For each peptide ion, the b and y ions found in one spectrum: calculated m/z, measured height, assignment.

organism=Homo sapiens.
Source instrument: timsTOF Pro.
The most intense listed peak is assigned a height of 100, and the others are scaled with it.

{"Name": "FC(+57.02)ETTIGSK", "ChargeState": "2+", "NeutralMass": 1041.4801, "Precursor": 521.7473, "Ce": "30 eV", "mz_values": [234.145, 291.166, 308.106, 404.250, 437.149, 505.298, 606.346, 735.388, 895.419], "intensity_values": [30, 32, 17, 60, 24, 35, 100, 48, 79], "annotation": ["y2", "y3", "b2", "y4", "b3", "y5", "y6", "y7", "y8"]}

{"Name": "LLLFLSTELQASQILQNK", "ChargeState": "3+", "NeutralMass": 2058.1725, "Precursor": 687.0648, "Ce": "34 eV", "mz_values": [227.175, 340.259, 389.214, 451.259, 487.328, 502.298, 600.412, 615.382, 686.875, 743.441, 788.492, 830.473, 901.510, 917.534, 1029.569, 1142.653], "intensity_values": [50, 65, 46, 42, 54, 88, 46, 100, 52, 39, 7, 39, 69, 62, 55, 33], "annotation": ["b2", "b3", "y3", "y8^2", "b4", "y4", "b5", "y5", "y12^2", "y6", "b7", "y7", "y8", "b8", "y9", "y10"]}

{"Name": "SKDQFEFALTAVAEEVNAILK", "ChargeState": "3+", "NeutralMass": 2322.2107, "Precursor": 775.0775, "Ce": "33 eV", "mz_values": [373.281, 444.318, 459.220, 477.222, 533.764, 543.314, 558.361, 578.832, 619.806, 657.429, 704.859, 735.331, 786.472, 882.399, 883.436, 915.515, 953.436, 986.552, 1032.518, 1085.620, 1238.605], "intensity_values": [64, 60, 71, 100, 76, 77, 74, 80, 90, 96, 53, 16, 59, 88, 33, 94, 65, 64, 71, 65, 32], "annotation": ["y3", "y4", "b4", "b8^2", "b9^2", "y10^2", "y5", "y11^2", "b11^2", "y6", "b13^2", "b6", "y7", "b7", "b16^2", "y8", "b8", "y9", "b19^2", "y10", "b11"]}

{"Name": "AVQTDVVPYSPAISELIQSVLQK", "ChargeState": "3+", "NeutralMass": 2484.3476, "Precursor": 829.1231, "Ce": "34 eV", "mz_values": [388.255, 487.324, 515.246, 572.832, 574.356, 614.314, 702.414, 713.383, 713.419, 810.436, 815.499, 886.993, 928.583, 936.527, 1057.625, 1060.531, 1144.657, 1228.621], "intensity_values": [86, 38, 49, 83, 54, 100, 29, 54, 78, 53, 62, 88, 35, 70, 21, 43, 43, 51], "annotation": ["y3", "y4", "b5", "y10^2", "y5", "b6", "y6", "b7", "y13^2", "b8", "y7", "y16^2", "y8", "y17^2", "y9", "b10", "y10", "b12"]}

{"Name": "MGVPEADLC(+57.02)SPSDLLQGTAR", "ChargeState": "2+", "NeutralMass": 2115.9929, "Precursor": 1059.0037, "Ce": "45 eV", "mz_values": [585.270, 645.368, 700.297, 758.452, 813.381, 973.412, 1057.564, 1060.444, 1144.596, 1304.626, 1417.710], "intensity_values": [77, 52, 82, 48, 100, 57, 43, 39, 29, 52, 83], "annotation": ["b6", "y6", "b7", "y7", "b8", "b9", "y10", "b10", "y11", "y12", "y13"]}

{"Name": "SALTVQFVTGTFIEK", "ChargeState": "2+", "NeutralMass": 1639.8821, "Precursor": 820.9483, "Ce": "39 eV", "mz_values": [272.160, 276.155, 373.208, 472.277, 600.335, 637.356, 694.377, 747.404, 795.425, 894.493, 1041.562, 1169.620, 1268.688, 1369.736], "intensity_values": [52, 94, 98, 54, 92, 100, 43, 64, 78, 17, 54, 70, 47, 18], "annotation": ["b3", "y2", "b4", "b5", "b6", "y5", "y6", "b7", "y7", "y8", "y9", "y10", "y11", "y12"]}

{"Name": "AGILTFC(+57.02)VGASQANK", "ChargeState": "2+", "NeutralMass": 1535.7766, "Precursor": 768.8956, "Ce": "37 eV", "mz_values": [242.150, 261.156, 332.193, 355.234, 456.282, 460.251, 547.283, 618.321, 675.342, 763.381, 774.410, 862.449, 919.471, 934.441, 990.508, 1081.510, 1182.557, 1276.635, 1295.641], "intensity_values": [42, 41, 49, 35, 26, 30, 48, 22, 100, 20, 38, 44, 11, 73, 11, 85, 36, 35, 24], "annotation": ["b3", "y2", "y3", "b4", "b5", "y4", "y5", "y6", "y7", "b7", "y8", "b8", "b9", "y9", "b10", "y10", "y11", "b13", "y12"]}

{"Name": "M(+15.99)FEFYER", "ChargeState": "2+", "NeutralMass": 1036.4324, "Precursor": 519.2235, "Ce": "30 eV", "mz_values": [304.162, 424.154, 467.225, 614.293, 743.336], "intensity_values": [32, 30, 43, 100, 90], "annotation": ["y2", "b3", "y3", "y4", "y5"]}

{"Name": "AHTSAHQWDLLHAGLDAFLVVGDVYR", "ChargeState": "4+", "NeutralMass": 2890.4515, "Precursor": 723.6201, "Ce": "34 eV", "mz_values": [404.222, 437.251, 552.278, 574.268, 609.299, 699.339, 708.367, 763.368, 807.436, 877.424, 912.942, 919.417, 920.520, 986.477, 1034.444, 1043.019, 1067.588], "intensity_values": [62, 41, 11, 55, 100, 90, 64, 51, 75, 49, 65, 5, 27, 5, 37, 44, 54], "annotation": ["y7^2", "y3", "y4", "b10^2", "y5", "b12^2", "y6", "b14^2", "y7", "b16^2", "b17^2", "b8", "y8", "b18^2", "b9", "b19^2", "y9"]}

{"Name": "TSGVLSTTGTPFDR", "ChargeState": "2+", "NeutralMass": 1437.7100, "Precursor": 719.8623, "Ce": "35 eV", "mz_values": [345.177, 458.261, 534.267, 545.293, 635.315, 692.336, 793.384, 894.432, 981.464, 1094.548, 1193.616, 1250.638], "intensity_values": [57, 68, 9, 88, 24, 59, 85, 71, 100, 75, 48, 70], "annotation": ["b4", "b5", "y4", "b6", "y5", "y6", "y7", "y8", "y9", "y10", "y11", "y12"]}

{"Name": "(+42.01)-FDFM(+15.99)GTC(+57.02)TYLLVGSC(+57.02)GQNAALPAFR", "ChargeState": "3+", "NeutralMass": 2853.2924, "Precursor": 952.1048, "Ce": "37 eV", "mz_values": [322.187, 393.224, 490.277, 494.272, 602.798, 603.361, 646.314, 674.398, 674.825, 745.436, 780.901, 859.478, 987.537, 1044.558, 1202.066, 1204.589, 1291.621, 1348.643, 1447.711, 1560.795], "intensity_values": [41, 70, 63, 78, 70, 64, 51, 38, 89, 81, 52, 72, 61, 68, 100, 94, 16, 40, 40, 52], "annotation": ["y2", "y3", "y4", "y9^2", "y11^2", "y5", "y12^2", "y6", "y13^2", "y7", "y15^2", "y8", "y9", "y10", "y22^2", "y11", "y12", "y13", "y14", "y15"]}

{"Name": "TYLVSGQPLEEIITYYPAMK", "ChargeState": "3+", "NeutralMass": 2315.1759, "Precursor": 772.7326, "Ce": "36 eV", "mz_values": [265.118, 378.202, 386.689, 446.243, 477.271, 493.754, 564.303, 609.307, 749.383, 772.370, 784.407, 846.436, 848.437, 873.417, 920.464, 959.520, 986.502, 1088.562, 1099.586, 1217.605, 1228.628, 1330.689, 1357.671], "intensity_values": [56, 41, 33, 44, 17, 43, 35, 33, 40, 45, 53, 47, 56, 100, 42, 39, 65, 21, 46, 16, 59, 9, 26], "annotation": ["b2", "b3", "y6^2", "y4", "b4", "y8^2", "b5", "y5", "b7", "y6", "y13^2", "b8", "y14^2", "y7", "y16^2", "b9", "y8", "b10", "y9", "b11", "y10", "b12", "y11"]}

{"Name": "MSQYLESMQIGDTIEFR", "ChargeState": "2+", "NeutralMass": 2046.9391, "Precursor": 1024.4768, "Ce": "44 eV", "mz_values": [322.187, 347.138, 451.230, 510.202, 564.314, 623.286, 665.362, 752.328, 780.389, 837.410, 839.360, 950.494, 970.401, 1078.553, 1098.459, 1209.593, 1211.543, 1296.625, 1425.668, 1597.724], "intensity_values": [26, 36, 52, 100, 35, 37, 50, 43, 38, 52, 60, 18, 16, 34, 31, 24, 26, 21, 11, 9], "annotation": ["y2", "b3", "y3", "b4", "y4", "b5", "y5", "b6", "y6", "y7", "b7", "y8", "b8", "y9", "b9", "y10", "b10", "y11", "y12", "b14"]}